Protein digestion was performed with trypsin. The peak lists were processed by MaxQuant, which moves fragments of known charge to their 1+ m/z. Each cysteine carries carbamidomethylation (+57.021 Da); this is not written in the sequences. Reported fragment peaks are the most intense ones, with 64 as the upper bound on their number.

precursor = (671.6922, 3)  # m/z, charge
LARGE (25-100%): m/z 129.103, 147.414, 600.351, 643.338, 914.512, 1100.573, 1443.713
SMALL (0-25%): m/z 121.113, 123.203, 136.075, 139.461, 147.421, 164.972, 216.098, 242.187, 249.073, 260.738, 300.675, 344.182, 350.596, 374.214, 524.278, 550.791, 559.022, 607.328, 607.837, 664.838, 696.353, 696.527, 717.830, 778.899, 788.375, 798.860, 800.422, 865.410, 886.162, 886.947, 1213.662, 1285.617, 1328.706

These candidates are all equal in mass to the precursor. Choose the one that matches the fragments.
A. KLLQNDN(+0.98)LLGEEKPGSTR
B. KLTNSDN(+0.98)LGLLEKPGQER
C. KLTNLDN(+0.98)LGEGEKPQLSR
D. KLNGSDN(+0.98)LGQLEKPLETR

C
Match counts for b and y ions: 1 for A, 2 for B, 14 for C and 1 for D.

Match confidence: almost certain
Peak assignments: y5 = 600.351, y5++ = 300.675, y8 = 914.512, y10 = 1100.573, y10++ = 550.791, y11 = 1213.662, y11++ = 607.328, y12 = 1328.706, y12++ = 664.838, y13 = 1443.713, y14++ = 778.899, b2 = 242.187, b7 = 800.422, b12 = 1285.617, TN internal = 216.098